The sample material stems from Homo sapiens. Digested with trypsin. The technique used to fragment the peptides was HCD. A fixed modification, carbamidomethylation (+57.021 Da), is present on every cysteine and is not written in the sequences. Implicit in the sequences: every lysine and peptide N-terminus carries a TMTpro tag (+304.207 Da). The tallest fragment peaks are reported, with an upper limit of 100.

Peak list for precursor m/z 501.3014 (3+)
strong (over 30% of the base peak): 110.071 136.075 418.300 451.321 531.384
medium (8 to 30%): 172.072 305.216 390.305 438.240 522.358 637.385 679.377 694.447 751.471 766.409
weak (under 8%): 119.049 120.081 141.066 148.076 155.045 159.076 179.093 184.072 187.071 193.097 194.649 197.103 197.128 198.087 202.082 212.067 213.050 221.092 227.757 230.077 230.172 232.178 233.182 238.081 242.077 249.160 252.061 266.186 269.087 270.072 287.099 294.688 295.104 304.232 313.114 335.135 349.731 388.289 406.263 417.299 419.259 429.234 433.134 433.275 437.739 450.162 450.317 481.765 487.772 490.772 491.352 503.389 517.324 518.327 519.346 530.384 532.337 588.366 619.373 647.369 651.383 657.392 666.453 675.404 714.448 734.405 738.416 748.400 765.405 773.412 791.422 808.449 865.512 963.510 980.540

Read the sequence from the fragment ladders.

Precursor: m/z 501.3014; charge: 3+; neutral mass: 1500.882 Da.

y ions, from the C-terminus, starting at water plus a proton (19.018):
y1 451.321: +432.303 = K(+304.21)
y2 522.358: +71.037 = A
y3 637.385: +115.027 = D
y5 808.449: +171.064 = a gap (could be G + N, in either order)
Interval from the last y ion to the full peptide (MH+): 693.44 = residues left unassigned

b ladder (N-terminus first), start = proton (1.007):
b1 418.300: +417.293 = L/I with the terminal +304.21
b2 531.384: +113.084 = L/I
b3 694.447: +163.063 = Y
b4 751.471: +57.024 = G
b5 865.512: +114.041 = N
b6 980.540: +115.028 = D
From the end of the b ladder to the whole peptide (MH+, less water): 503.34 = a gap (could be A + K(+304.21), in either order)

The matched peptide is LLYGNDAK, calculated mass 1500.880 Da. Caveat: nothing in these steps tells L from I.

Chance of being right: 99%
Fragment matches:
- y1, 451.321
- y2, 522.358
- y3, 637.385
- y5, 808.449
- b1, 418.300
- b2, 531.384
- b3, 694.447
- b4, 751.471
- b5, 865.512
- b6, 980.540
- y3-H2O, 619.373
- y4-NH3, 734.405
- y5-NH3, 791.422
- b6-NH3, 963.510
- a1, 390.305
- a2, 503.389
- a3, 666.453
- internal DA-CO, 159.076
- internal GN, 172.072
- internal DA, 187.071
- internal YG-CO, 193.097
- internal ND-CO, 202.082
- internal YG, 221.092
- internal ND, 230.077
- internal GND, 287.099
- internal YGN, 335.135
- internal YGND, 450.162
- immonium Y, 136.075
- tag ion, 305.216